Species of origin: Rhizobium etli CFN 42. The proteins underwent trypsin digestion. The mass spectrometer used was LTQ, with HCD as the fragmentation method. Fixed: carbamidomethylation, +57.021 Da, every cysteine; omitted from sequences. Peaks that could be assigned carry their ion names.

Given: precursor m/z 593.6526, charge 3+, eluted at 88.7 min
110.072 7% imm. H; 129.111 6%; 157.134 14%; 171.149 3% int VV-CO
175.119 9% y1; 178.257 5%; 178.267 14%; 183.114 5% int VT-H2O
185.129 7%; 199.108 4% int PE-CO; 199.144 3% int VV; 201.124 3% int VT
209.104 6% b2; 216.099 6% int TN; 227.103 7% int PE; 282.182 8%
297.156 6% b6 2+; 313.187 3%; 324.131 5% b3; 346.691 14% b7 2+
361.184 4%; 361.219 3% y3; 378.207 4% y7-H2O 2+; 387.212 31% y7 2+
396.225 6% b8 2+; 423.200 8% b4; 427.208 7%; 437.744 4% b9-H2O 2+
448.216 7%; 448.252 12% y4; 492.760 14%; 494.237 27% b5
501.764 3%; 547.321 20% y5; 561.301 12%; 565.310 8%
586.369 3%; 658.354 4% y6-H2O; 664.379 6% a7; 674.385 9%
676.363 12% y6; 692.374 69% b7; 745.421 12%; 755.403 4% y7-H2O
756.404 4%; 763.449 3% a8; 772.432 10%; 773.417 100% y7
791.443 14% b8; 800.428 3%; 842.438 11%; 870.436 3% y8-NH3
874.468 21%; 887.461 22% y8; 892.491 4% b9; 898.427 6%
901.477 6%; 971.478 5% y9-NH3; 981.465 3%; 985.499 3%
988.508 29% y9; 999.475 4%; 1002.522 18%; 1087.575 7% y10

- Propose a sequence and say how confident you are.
  #1 HADVAVVVTNPEVSSVR	99%

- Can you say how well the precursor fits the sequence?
  m/z calculated: 593.6514. Resulting error: +2.1 ppm.

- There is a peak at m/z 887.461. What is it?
  You are looking at y8 at m/z 887.461, which corresponds to the last 8 residues (NPEVSSVR), charge 1+.

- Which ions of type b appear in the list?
  b2, b3, b4, b5, b6, b7, b8 and b9.